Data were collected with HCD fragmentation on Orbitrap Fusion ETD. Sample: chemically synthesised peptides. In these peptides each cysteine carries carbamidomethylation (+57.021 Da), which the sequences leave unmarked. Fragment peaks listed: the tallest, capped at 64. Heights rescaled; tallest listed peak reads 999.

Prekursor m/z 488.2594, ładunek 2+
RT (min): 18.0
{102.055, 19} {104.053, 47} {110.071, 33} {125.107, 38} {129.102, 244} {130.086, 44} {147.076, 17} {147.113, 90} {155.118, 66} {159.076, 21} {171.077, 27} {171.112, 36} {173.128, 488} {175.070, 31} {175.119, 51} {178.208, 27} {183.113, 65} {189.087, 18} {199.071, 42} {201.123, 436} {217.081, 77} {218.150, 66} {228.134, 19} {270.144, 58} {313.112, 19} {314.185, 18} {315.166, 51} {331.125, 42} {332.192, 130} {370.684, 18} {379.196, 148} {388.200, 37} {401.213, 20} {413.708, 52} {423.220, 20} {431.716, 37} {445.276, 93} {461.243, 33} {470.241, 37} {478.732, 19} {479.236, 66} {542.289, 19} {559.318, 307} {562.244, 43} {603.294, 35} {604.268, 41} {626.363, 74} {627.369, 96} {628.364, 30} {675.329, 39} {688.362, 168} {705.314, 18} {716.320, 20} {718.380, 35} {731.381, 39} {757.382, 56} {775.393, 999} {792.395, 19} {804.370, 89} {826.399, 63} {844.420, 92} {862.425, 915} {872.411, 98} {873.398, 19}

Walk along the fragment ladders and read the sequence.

The precursor is at m/z 488.2594, its charge is 2+, and its neutral mass is 974.504 Da.

Beginning at water plus a proton (19.018), read the y ions from the C-terminus:
y1 147.113: +128.095 = K
y2 218.150: +71.037 = A
y3 332.192: +114.042 = N
y4 445.276: +113.084 = L/I
y5 559.318: +114.042 = N
y6 688.362: +129.044 = E
y7 775.393: +87.031 = S
y8 862.425: +87.032 = S
Remaining mass between the last y ion and MH+: 113.09 = L/I

Assigned peptide LSSENLNAK, theoretical mass 974.503 Da. Caveat: nothing in these steps tells L from I.

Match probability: 99%
Peak labels: y(7) (775.393), y(8) (862.425), a(2) (173.128), b(2) (201.123), y(5) (559.318), y(1)-H2O (129.102), y(6) (688.362), y(7)-H2O++ (379.196), y(3) (332.192), y(4) (445.276), y(8)-H2O (844.420), y(1) (147.113), int(SE) (217.081), y(2) (218.150), b(2)-H2O (183.113), b(3)-H2O (270.144), y(7)-H2O (757.382), y(3)-NH3 (315.166), y(1)-NH3 (130.086), int(SEN) (331.125), int(SE-H2O) (199.071), y(7)++ (388.200), y(8)++ (431.716), int(SS) (175.070), int(NL) (228.134), y(5)-NH3 (542.289), int(SEN-H2O) (313.112), imm(E) (102.055), y(3)-H2O (314.185), int(SE-CO) (189.087), int(SS-CO) (147.076)